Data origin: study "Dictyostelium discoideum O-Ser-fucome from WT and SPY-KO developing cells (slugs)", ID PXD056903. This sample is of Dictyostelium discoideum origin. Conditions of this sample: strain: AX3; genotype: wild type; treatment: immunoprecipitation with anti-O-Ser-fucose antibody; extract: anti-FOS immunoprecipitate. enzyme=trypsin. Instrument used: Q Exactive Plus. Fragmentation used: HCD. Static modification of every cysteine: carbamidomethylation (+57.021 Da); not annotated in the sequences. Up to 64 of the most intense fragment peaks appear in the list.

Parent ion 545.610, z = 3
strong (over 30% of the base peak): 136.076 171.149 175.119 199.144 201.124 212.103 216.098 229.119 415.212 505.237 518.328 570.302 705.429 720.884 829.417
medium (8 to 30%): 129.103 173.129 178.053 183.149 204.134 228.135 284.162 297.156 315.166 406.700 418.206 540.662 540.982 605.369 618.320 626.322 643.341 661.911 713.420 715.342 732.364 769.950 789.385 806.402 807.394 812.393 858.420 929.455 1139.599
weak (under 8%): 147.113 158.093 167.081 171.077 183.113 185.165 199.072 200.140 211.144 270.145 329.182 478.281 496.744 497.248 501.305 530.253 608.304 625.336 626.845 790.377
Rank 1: TNINSLYPNLSQDR 99%
Modified residues: none
Calculated mass: 1633.8060 Da
Cleavages seen: 10 of 13
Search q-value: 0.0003
Protein's organism: Dictyostelium discoideum
Measured neutral mass: 1633.808 Da
Order not fixed by the main ion series: T1-N2, N4-S5, Q12-D13
Annotated peaks:
136.076 → immonium Y
158.093 → y1-17
175.119 → y1
199.072 → b2-17
216.098 → b2
297.156 → INS-18 internal
315.166 → INS internal
329.182 → b3
406.700 → y7-17^2+
415.212 → y7^2+
418.206 → y3
496.744 → y8^2+
497.248 → y8^2+ iso1
505.237 → y4
530.253 → b5
618.320 → y5
625.336 → b6-18
643.341 → b6
715.342 → y6-17
732.364 → y6
789.385 → b7-17
806.402 → b7
812.393 → y7-17
829.417 → y7